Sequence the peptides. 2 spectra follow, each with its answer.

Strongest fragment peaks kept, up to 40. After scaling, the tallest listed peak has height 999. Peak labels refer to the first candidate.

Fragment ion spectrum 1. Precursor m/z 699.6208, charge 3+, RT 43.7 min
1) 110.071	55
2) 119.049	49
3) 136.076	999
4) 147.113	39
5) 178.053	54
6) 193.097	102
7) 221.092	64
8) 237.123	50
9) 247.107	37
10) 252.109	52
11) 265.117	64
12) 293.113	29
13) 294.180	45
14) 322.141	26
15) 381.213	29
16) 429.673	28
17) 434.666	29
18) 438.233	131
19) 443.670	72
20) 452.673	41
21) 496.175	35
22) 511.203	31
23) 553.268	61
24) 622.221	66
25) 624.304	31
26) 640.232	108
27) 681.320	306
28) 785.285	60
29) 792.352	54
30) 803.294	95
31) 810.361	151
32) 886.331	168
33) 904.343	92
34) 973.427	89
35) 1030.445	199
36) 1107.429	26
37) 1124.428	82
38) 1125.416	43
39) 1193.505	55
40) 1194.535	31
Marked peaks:
147.113: y1 +K
294.180: y2 +F
381.213: y3 +S
438.233: y4 +G
624.304: y6 +AD
681.320: y7 +G
810.361: y8 +E
973.427: y9 +Y
1030.445: y10 +G
1193.505: y11 +Y
252.109: b2 +HN
496.175: b4 +ED
640.232: b6 +GS
803.294: b7 +Y
904.343: b8 +T
452.673: b8 2+
1124.428: b10 +YG
792.352: y8-H2O
622.221: b6-H2O
785.285: b7-H2O
886.331: b8-H2O
443.670: b8-H2O 2+
193.097: internal YG-CO
221.092: internal YG
237.123: internal YT-CO
247.107: internal YT-H2O
265.117: internal YT
293.113: internal YE
322.141: internal TYG
110.071: H immonium
136.076: Y immonium
Candidates: {"HNEDGSYTYGYEGADGSFK": "99%"}
Modifications: none; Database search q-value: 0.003

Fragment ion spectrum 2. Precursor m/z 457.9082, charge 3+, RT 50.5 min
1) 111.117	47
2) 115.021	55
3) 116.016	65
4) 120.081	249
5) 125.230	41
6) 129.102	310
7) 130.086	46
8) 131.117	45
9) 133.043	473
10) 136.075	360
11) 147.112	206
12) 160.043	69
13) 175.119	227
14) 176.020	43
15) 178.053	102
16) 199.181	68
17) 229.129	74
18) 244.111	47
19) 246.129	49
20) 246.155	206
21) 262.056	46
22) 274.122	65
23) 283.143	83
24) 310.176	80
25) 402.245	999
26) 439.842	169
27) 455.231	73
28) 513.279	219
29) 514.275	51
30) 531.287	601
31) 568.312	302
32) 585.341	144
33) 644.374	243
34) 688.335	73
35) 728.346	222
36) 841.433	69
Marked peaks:
175.119: y1 +R
246.155: y2 +A
402.245: y4 +GV
531.287: y5 +E
644.374: y6 +L
455.231: b3 +KYY
568.312: b4 +I
728.346: b5 +C[Carbamidomethyl]
841.433: b6 +L
229.129: y2-NH3
513.279: y5-H2O
246.129: internal IC[Carbamidomethyl]-CO
274.122: internal IC[Carbamidomethyl]
133.043: C(cam) immonium
136.075: Y immonium
Candidates: {"KYYIC[Carbamidomethyl]LEGVAR": "98%"}
Modifications: carbamidomethylation on C5; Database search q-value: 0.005

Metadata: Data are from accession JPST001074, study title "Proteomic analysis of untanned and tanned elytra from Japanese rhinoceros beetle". The study asks how the protein composition of the elytra of the Japanese rhinoceros beetle changes during development. Untanned and tanned elytra were compared by proteomics. Experimental condition: material: elytra; time: tanned elytra stage; method: TripleTOF 5600. Proteins were proteolysed with trypsin.